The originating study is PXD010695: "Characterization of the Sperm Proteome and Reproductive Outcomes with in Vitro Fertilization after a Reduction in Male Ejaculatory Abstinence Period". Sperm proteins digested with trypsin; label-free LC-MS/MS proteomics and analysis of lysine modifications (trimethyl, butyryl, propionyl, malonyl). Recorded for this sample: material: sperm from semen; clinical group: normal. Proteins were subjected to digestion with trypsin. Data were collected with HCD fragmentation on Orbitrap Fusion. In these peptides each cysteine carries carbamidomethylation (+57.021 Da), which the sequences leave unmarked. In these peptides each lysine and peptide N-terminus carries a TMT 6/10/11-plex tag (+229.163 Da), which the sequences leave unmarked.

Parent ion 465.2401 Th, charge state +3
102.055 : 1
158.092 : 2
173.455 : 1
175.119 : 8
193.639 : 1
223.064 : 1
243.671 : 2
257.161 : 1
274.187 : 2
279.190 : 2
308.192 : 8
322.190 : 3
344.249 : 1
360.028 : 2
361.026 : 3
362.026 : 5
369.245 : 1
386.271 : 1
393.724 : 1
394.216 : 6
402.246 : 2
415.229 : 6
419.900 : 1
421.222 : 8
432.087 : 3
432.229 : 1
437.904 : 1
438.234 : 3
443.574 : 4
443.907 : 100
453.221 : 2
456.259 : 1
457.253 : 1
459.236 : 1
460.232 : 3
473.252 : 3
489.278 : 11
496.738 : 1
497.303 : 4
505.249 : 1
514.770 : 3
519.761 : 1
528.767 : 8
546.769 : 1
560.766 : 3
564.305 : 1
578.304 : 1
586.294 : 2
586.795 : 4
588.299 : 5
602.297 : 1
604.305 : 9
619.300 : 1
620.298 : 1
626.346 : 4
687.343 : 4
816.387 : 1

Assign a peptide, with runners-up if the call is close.
RQEM(+15.99)DSQVR
Confidence in the match: confident
Competing matches: none

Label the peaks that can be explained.
102.055 imm. E; 158.092 y1-NH3; 175.119 y1; 193.639 b1++; 257.161 y2-NH3; 274.187 y2; 322.190 b3++; 386.271 b1; 402.246 y3; 443.907 parent-CH4SO+++; 453.221 b5++; 459.236 parent-H2O+++; 489.278 y4; 496.738 b6++; 497.303 b2-NH3; 560.766 b7++; 586.294 y5-H2O; 604.305 y5; 626.346 b3-NH3; 687.343 y6-CH4SO; 816.387 y7-CH4SO

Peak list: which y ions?
y1, y2, y3, y4 and y5.

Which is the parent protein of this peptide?
Huntingtin-interacting protein 1 (HIP1, O00291), residues 978 to 986.